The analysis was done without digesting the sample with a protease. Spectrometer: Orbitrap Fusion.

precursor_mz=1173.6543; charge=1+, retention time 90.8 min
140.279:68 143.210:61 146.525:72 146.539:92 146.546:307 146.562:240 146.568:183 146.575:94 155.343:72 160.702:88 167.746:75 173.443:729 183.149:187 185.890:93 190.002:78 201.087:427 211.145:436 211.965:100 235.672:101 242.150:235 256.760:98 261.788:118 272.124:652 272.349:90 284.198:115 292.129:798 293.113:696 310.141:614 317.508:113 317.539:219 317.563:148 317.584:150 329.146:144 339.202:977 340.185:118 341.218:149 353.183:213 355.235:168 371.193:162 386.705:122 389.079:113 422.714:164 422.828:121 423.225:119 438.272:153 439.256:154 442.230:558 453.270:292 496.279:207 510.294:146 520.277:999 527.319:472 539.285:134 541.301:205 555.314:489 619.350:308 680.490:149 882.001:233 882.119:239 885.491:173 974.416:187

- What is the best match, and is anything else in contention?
  AEALGIVPLQY
Match confidence: 0.99

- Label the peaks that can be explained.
  y2 310.141 | y3 423.225 | y4 520.277 | y5 619.350 | b2 201.087 | b3 272.124 | b5 442.230 | b6 555.314 | y2-H2O 292.129 | a6 527.319 | int ALG 242.150 | int LGI 284.198 | int PLQ 339.202 | int ALGI 355.235 | int EALG 371.193 | int VPLQ 438.272

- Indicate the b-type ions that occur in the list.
  b2, b3, b5 and b6.

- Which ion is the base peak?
  m/z 520.277 corresponds to y4, i.e. the last 4 residues (PLQY), charge 1+.